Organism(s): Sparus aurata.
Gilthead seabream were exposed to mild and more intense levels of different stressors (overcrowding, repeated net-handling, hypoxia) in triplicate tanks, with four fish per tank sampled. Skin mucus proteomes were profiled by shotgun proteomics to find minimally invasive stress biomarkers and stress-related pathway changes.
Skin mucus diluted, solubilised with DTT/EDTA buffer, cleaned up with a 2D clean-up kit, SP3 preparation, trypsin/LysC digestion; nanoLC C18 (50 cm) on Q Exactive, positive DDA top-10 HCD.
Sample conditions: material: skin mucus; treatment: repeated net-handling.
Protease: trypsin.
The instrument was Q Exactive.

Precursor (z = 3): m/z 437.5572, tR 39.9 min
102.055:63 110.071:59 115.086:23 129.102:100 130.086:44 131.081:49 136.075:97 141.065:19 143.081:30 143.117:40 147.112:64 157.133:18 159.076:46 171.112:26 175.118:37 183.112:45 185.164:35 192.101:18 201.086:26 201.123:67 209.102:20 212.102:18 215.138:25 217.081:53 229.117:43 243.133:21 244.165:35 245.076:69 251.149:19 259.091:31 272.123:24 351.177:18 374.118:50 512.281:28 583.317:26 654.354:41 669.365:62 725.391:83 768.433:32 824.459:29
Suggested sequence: LDEEVAAAHLDK (99%)
Mods: none
Chemical formula: C56H91N15O21
Theoretical neutral mass: 1309.6514 Da
Precursor mass error: -1.2 ppm
Intensity explained: 44%
Bonds covered: 7 of 11
Protein: adenosylhomocysteinase (AHCY, A0A671US62)
Taxon: Sparus aurata
Measured neutral mass: 1309.650 Da
Fragment ions: 102.055 (immonium E), 110.071 (immonium H), 129.102 (y1-H2O), 130.086 (y1-NH3), 147.112 (y1), 201.123 (a2), 229.117 (b2), 351.177 (internal AAAH), 374.118 (internal DEE), 512.281 (y4), 583.317 (y5), 654.354 (y6), 725.391 (y7), 824.459 (y8)